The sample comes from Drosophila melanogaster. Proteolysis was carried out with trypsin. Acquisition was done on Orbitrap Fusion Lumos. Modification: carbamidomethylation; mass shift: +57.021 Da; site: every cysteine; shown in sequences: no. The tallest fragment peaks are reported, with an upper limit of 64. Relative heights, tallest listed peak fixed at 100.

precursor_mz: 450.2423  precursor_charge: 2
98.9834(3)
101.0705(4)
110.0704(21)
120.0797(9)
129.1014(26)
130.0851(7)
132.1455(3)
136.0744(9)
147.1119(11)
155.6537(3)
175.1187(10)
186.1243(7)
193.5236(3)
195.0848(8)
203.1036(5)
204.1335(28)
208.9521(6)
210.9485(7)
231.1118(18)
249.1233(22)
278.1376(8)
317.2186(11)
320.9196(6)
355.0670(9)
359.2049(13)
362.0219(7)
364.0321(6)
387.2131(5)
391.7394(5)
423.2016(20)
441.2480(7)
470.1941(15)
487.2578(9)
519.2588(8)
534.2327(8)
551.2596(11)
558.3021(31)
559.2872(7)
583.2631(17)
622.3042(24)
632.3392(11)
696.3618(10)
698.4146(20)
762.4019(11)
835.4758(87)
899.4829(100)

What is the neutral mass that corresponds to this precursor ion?
The m/z less the proton mass (1.00728), all multiplied by 2, is 898.470 Da.

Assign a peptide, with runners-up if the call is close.
HGM(+15.99)QILGK (almost certain)

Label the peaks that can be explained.
y2 204.1335 | y1-H2O 129.1014 | imm H 110.0704 | y7-CH4SO 698.4146 | b5 583.2631 | y3 317.2186 | y1 147.1119 | b6 696.3618 | b2 195.0848 | y1-NH3 130.0851 | y2-H2O 186.1243 | imm Q 101.0705

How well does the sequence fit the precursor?
Calculated m/z: 450.2420; error: +0.6 ppm.